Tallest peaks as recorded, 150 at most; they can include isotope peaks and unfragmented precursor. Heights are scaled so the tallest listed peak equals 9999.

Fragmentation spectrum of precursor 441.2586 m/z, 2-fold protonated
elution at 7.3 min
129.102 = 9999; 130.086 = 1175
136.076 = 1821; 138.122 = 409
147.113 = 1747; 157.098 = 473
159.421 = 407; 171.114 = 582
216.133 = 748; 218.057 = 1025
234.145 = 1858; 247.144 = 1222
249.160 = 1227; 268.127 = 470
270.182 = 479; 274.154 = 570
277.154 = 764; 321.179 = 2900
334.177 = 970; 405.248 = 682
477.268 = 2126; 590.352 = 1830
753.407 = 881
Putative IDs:
#1 KYIGVSSK, almost certain, 99%
Modified residues: none
Calculated mass: 880.5018 Da
Intensity explained: 90%
Backbone bonds with an ion: 6 of 7
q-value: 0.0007
Protein match: GMP synthase [glutamine-hydrolyzing] subunit A (guaAA, Q58970)
Protein positions: 20-27
Taxon: Methanocaldococcus jannaschii
Observed mass: 880.503 Da
Stretches of unproven order: G4-V5
Labelled peaks:
  129.10 y_1-H2O
  321.18 y_3
  477.27 y_5
  234.15 y_2
  590.35 y_6
  136.08 Imm-Y
  147.11 y_1
  249.16 int YI-CO
  130.09 y_1-NH3
  334.18 int YIG
  753.41 y_7
  277.15 int YI
  216.13 y_2-H2O
  405.25 b_3
  171.11 int IG
  274.15 b_2-H2O
  270.18 int IGV
  157.10 int GV

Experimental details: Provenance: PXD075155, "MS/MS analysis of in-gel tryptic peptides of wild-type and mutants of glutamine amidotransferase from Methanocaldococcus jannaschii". Biological source: Methanocaldococcus jannaschii. Conditions of this sample: material: purified recombinant glutamine amidotransferase, in-gel tryptic peptides; genotype: D110N substitution. Digestion of the proteins employed trypsin. What were the spectra measured on? Q Exactive HF.